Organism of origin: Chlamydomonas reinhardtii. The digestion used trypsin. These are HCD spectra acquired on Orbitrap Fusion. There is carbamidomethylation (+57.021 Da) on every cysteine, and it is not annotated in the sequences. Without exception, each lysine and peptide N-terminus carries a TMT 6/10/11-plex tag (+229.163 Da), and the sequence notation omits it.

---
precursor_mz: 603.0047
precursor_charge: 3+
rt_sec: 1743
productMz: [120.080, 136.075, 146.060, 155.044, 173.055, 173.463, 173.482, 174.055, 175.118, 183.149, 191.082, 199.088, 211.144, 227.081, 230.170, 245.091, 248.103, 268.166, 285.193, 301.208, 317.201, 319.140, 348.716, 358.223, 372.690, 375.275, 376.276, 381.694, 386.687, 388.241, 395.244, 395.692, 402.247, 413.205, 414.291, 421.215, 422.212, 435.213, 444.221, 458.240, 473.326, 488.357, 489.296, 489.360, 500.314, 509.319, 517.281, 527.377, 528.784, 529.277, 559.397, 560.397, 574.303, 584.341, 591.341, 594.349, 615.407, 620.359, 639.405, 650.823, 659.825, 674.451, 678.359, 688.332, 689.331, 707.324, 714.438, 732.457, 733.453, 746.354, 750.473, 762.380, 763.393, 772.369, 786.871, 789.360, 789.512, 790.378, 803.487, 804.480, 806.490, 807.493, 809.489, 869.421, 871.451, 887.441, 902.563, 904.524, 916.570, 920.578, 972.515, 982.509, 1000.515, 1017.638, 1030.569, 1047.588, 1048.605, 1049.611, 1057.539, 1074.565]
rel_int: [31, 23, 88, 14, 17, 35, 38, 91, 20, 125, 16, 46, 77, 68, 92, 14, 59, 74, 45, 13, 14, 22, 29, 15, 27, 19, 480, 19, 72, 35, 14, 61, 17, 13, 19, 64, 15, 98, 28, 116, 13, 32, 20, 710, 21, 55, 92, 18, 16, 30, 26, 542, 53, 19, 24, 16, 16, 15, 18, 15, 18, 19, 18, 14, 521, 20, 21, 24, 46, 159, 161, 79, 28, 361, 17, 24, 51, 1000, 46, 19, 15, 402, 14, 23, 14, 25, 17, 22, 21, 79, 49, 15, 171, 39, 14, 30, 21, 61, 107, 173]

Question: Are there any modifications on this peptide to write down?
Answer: The answer is yes: oxidation to kynurenine on W10.

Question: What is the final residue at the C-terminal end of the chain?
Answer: That is lysine (K).

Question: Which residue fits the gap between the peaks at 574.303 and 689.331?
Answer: gap=115.028; residue=aspartate (D); residue mass=115.027

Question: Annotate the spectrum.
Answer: 376.276 = y1 +K, 489.360 = y2 +L, 560.397 = y3 +A, 750.473 = y4 +W(kyn), 807.493 = y5 +G, 920.578 = y6 +L, 1017.638 = y7 +P, 509.319 = y7^2+, 317.201 = b1 +S, 388.241 = b2 +A, 517.281 = b3 +E, 574.303 = b4 +G, 689.331 = b5 +D, 790.378 = b6 +T, 1000.515 = b8 +PL, 1057.539 = b9 +G, 732.457 = y4-H2O, 772.369 = b6-H2O, 869.421 = b7-H2O, 982.509 = b8-H2O, 762.380 = a6, 972.515 = a8, 173.055 = internal GD, 183.149 = internal PL-CO, 211.144 = internal PL, 248.103 = internal GW(kyn), 268.166 = internal PLG, 319.140 = internal GW(kyn)A, 458.240 = internal PLGW(kyn), 529.277 = internal PLGW(kyn)A, 230.170 = cleaved tag

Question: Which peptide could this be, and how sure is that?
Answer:
  SAEGDTPLGW(kyn)ALK (prob. 90%)

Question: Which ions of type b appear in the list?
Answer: b1, b2, b3, b4, b5, b6, b8 and b9.

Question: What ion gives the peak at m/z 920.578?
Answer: The ion observed at m/z 920.578 is y6. It represents the last 6 residues (LGWALK), charge 1+.

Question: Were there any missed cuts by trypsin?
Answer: The peptide contains none.